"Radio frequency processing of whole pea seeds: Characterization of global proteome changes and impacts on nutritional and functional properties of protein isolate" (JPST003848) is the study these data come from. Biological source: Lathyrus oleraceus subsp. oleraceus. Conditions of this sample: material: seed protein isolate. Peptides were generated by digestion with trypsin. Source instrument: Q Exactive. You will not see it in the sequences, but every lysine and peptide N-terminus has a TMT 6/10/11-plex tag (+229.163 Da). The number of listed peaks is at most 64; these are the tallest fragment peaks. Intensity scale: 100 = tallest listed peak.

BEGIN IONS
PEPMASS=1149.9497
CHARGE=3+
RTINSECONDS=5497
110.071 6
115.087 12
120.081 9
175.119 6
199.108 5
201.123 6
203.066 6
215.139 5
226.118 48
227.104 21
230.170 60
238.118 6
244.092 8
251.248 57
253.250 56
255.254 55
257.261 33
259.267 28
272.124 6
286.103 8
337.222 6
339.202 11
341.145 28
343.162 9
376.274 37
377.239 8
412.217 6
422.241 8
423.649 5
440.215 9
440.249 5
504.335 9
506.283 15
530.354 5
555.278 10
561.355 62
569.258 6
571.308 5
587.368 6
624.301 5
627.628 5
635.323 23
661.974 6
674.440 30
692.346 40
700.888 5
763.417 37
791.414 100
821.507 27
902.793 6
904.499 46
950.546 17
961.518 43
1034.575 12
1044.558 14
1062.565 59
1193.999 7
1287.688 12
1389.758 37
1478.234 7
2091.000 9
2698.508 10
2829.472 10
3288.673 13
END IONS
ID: FEEGVIGTPQLTDSLEIPENVEFLGQK (very high)
Molecular formula: C150[13C]8H249N33[15N]2O50; Theoretical neutral mass: 3446.8227 Da; Cleavages seen: 16 of 26; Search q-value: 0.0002; Observed mass: 3446.827 Da
Fragment matches: 376.274 y1; 504.335 y2; 561.355 y3; 674.440 y4; 821.507 y5; 950.546 y6; 1389.758 y10; 377.239 b1; 506.283 b2; 635.323 b3; 692.346 b4; 791.414 b5; 904.499 b6; 961.518 b7; 1062.565 b8; 1287.688 b10; 1044.558 b8-H2O; 763.417 a5; 1034.575 a8; 199.108 internal-TP; 201.123 internal-SL; 203.066 internal-DS; 215.139 internal-LT; 226.118 internal-PQ; 227.104 internal-PE; 244.092 internal-EN; 339.202 internal-PQL; 341.145 internal-PEN; 343.162 internal-ENV; 440.215 internal-PENV; 440.249 internal-TPQL; 555.278 internal-PQLTD; 569.258 internal-PENVE; 120.081 immonium F; 230.170 cleaved tag